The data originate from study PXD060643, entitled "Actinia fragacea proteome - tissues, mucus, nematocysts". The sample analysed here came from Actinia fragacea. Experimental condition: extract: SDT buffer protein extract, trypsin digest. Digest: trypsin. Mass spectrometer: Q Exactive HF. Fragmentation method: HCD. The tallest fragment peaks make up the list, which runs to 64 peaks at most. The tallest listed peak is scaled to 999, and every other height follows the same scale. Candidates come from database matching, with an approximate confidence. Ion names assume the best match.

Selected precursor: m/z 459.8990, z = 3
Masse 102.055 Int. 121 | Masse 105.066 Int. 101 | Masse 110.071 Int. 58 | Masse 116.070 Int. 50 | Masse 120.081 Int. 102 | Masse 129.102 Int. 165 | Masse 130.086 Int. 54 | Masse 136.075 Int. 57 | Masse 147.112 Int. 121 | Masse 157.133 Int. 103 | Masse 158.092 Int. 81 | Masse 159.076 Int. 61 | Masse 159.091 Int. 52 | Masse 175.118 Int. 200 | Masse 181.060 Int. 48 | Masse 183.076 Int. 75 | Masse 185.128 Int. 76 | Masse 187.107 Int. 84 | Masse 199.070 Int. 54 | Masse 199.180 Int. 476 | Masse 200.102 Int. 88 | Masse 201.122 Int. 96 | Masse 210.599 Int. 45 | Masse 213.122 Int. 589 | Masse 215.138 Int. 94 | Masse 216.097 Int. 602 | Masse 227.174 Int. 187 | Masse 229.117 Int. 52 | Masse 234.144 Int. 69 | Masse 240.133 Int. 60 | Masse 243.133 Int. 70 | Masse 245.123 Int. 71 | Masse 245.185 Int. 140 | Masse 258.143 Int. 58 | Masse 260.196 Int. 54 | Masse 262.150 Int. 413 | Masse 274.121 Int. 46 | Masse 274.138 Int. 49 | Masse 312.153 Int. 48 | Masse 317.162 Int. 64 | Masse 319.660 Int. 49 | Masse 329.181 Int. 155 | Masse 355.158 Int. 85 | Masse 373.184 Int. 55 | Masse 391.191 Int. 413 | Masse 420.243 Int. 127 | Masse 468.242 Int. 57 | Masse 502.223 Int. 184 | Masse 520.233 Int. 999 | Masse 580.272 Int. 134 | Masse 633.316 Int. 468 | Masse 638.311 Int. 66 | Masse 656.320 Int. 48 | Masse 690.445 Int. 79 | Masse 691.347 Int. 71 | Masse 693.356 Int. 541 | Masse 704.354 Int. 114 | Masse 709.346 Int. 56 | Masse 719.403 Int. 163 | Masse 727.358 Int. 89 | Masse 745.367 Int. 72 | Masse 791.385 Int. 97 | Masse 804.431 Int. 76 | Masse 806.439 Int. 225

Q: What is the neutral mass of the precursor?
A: Result 1376.675 Da; calc: (m/z − 1.00728) × 3.

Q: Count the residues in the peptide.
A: 12 residues.

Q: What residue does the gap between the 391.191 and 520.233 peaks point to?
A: The interval measures 129.042 and matches glutamate (E), residue mass 129.043.

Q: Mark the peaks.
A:
102.055: a1
158.092: y1-NH3
175.118: y1
240.133: b2-H2O
245.123: y2-NH3
258.143: b2
262.150: y2
317.162: y5^2
355.158: b3-H2O
373.184: b7^2
391.191: y3
468.242: b4-H2O
502.223: y4-H2O
520.233: y4
633.316: y5
656.320: b6-H2O
704.354: y6
727.358: b7-H2O
745.367: b7
791.385: y7

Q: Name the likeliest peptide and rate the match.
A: EKDLTSALEESR
Certainty: 99%